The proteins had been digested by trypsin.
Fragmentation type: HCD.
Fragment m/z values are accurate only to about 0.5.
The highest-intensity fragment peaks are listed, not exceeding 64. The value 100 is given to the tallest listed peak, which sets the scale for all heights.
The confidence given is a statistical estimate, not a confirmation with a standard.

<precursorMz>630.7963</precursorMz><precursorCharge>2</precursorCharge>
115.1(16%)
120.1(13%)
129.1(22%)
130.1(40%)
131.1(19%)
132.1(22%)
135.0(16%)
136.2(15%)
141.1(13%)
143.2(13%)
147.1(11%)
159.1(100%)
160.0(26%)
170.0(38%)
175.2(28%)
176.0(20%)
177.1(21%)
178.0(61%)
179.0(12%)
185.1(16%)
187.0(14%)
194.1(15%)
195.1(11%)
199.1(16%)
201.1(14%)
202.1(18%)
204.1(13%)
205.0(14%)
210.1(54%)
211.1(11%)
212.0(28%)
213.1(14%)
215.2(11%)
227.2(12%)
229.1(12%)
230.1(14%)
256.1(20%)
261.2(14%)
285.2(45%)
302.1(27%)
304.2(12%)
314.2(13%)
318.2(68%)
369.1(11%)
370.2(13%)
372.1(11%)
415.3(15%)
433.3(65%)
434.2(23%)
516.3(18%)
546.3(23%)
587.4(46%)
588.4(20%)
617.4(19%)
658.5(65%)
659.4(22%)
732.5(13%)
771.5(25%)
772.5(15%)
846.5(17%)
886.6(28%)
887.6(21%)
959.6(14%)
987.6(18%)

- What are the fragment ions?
  y1 +K: 147.1
y2 +G: 204.1
y3 +G: 261.2
y4 +G: 318.2
y5 +D: 433.3
y6 +L: 546.3
y7 +A: 617.4
y8 +D: 732.5
y9 +N: 846.5
y10 +L: 959.6
b2 +WD: 302.1
b3 +L: 415.3
y1-H2O: 129.1
y1-NH3: 130.1
y5 iso1: 434.2

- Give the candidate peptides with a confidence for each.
  WDLNDALDGGGK (near certain)

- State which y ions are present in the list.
  y1, y2, y3, y4, y5, y6, y7, y8, y9 and y10.